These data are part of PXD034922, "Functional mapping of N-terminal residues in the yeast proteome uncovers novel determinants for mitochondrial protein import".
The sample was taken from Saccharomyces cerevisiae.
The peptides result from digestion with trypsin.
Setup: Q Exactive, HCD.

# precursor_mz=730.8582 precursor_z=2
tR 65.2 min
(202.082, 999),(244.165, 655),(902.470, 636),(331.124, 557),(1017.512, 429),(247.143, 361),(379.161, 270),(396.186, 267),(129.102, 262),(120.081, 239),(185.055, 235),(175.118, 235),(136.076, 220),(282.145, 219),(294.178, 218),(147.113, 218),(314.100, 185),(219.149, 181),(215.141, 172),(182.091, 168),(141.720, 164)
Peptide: SNELDYLNFAFK (99%)
Chemical formula: C68H97N15O21
Source protein: Nonsense-mediated mRNA decay factor EBS1 (EBS1, Q03466)
Residues whose order the peaks leave open: S1-N2, Y6-A10
Ion assignments: immonium F (120.081); y1-H2O (129.102); immonium Y (136.076); y1 (147.113); b2-NH3 (185.055); b2 (202.082); y2 (294.178); b3-NH3 (314.100); b3 (331.124); y7 (902.470); y8 (1017.512)